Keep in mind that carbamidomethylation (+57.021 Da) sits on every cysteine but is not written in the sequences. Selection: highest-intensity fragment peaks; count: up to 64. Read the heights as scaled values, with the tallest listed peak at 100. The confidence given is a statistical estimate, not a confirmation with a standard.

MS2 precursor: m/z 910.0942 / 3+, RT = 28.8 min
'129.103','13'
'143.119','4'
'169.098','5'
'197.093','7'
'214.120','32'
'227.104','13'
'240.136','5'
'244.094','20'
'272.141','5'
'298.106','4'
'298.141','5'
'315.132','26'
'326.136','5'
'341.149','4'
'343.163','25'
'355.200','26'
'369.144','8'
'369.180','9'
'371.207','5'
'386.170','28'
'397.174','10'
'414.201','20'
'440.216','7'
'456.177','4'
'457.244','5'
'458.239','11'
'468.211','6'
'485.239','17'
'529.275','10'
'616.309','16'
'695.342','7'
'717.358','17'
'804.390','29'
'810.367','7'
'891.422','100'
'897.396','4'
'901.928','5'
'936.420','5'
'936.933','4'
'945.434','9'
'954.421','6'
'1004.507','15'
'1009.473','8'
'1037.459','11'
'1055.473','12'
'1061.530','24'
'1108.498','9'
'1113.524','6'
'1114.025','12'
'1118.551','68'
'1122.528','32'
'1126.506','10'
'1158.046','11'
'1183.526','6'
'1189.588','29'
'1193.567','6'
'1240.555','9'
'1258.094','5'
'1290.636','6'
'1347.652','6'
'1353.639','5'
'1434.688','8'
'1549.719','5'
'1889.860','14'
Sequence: VNEAAPEKPQDDSGTAGGISSTSASVN[Ammonia-loss]R (likely)
Matched peaks:
y3: 371.21
y4: 458.24
y5: 529.28
y6: 616.31
y7: 717.36
y8: 804.39
y9: 891.42
y10: 1004.51
y11: 1061.53
y12: 1118.55
y13: 1189.59
y14: 1290.64
y15: 1347.65
y16: 1434.69
y17: 1549.72
y20: 1889.86
y20 2+: 945.43
y21 2+: 1009.47
y23 2+: 1122.53
y24 2+: 1158.05
y25 2+: 1193.57
y26 2+: 1258.09
b2: 214.12
b3: 343.16
b4: 414.20
b5: 485.24
y20-H2O 2+: 936.42
y23-H2O 2+: 1113.52
y23-NH3 2+: 1114.03
b2-NH3: 197.09
b3-NH3: 326.14
b4-NH3: 397.17
b5-NH3: 468.21
a5: 457.24
AP internal: 169.10
PE internal: 227.10
AAP internal: 240.14
NE internal: 244.09
APE internal: 298.14
NEA internal: 315.13
PQD internal: 341.15
PEK internal: 355.20
EAAP internal: 369.18
NEAA internal: 386.17
PQDD internal: 456.18
PEKPQD internal: 695.34

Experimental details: Proteins were digested with trypsin. Note that the data were acquired on Orbitrap Exploris 480 with HCD fragmentation.